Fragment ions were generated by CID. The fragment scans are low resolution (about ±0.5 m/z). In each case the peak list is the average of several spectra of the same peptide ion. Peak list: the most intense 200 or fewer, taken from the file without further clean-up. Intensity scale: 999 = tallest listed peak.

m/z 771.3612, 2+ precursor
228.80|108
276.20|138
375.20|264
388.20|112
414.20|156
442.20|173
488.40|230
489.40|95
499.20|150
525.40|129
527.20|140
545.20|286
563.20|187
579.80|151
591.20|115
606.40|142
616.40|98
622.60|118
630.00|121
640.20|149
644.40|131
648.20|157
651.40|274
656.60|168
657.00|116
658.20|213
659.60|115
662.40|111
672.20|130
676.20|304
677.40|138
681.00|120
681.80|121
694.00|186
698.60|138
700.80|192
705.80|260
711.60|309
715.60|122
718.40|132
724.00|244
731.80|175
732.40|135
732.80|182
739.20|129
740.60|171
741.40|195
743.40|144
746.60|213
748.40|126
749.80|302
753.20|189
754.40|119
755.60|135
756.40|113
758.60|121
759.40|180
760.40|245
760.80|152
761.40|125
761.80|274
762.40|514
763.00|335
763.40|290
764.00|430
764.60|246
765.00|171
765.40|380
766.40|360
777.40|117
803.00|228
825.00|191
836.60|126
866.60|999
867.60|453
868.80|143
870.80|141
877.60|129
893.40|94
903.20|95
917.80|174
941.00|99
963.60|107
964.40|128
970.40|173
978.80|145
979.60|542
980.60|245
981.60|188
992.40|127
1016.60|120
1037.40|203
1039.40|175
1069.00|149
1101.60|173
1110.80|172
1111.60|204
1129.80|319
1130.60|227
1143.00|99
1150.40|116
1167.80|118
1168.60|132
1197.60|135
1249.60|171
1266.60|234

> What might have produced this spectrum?
DDGGSMITNYIVEK - confident

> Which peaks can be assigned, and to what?
276.20 → y2 +EK
375.20 → y3 +V
488.40 → y4 +I
651.40 → y5 +Y
765.40 → y6 +N
866.60 → y7 +T
979.60 → y8 +I
1197.60 → y10 +SM
563.20 → b6
676.20 → b7 +I
777.40 → b8 +T
1266.60 → b12
748.40 → y6-NH3
414.20 → b5-H2O
545.20 → b6-H2O
1037.40 → b10-NH3
1249.60 → b12-NH3
762.40 → parent-H2O²⁺
489.40 → y4 iso1
867.60 → y7 iso1
980.60 → y8 iso1

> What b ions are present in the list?
b6, b7, b8 and b12.

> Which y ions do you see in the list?
y2, y3, y4, y5, y6, y7, y8 and y10.

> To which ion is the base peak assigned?
The peak at m/z 866.60 is assigned to y7, which represents the last 7 residues (TNYIVEK), charge 1+.

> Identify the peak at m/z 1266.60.
At m/z 1266.60: b12, corresponding to the first 12 residues (DDGGSMITNYIV), charge 1+.